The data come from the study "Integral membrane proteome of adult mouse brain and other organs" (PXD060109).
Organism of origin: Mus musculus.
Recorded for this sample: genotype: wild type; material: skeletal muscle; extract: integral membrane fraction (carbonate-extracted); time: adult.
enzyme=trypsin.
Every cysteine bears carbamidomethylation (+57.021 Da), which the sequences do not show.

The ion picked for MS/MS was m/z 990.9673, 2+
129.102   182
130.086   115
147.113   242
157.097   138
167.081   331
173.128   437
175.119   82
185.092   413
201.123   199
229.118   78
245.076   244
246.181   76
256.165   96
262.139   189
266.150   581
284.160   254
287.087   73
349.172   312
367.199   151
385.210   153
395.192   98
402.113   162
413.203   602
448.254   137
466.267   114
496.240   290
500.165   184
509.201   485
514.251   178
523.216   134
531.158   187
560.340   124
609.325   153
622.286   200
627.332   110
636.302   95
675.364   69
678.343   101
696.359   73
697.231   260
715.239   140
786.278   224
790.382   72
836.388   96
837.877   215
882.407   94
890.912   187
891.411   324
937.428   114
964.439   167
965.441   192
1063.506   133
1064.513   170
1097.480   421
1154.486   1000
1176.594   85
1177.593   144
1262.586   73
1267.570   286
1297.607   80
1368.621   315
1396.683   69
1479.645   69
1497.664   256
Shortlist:
1) SLPSVETLGCTS(+27.99)VICSDK | 0.80
2) SLPSVETLGCT(+27.99)SVICSDK | 0.05
The peaks do not settle the modification site.
Precursor neutral mass: 1979.920 Da
Identified fragments for the leading candidate: y1-H2O 129.102; y1-NH3 130.086; y1 147.113; internal-PS-CO 157.097; internal-PS-H2O 167.081; a2 173.128; internal-PS 185.092; b2 201.123; internal-VE 229.118; y2 262.139; internal-PSV-H2O 266.150; internal-PSV 284.160; y3 349.172; b4-H2O 367.199; b4 385.210; internal-PSVE 413.203; b5-H2O 466.267; y4 509.201; internal-PSVET 514.251; y5 622.286; b7-H2O 696.359; y7 836.388; y16-NH3++ 882.407; y16++ 890.912; y16++ iso1 891.411; y8 937.428; y9 1097.480; y10 1154.486; y11 1267.570; y12 1368.621; y13-H2O 1479.645; y13 1497.664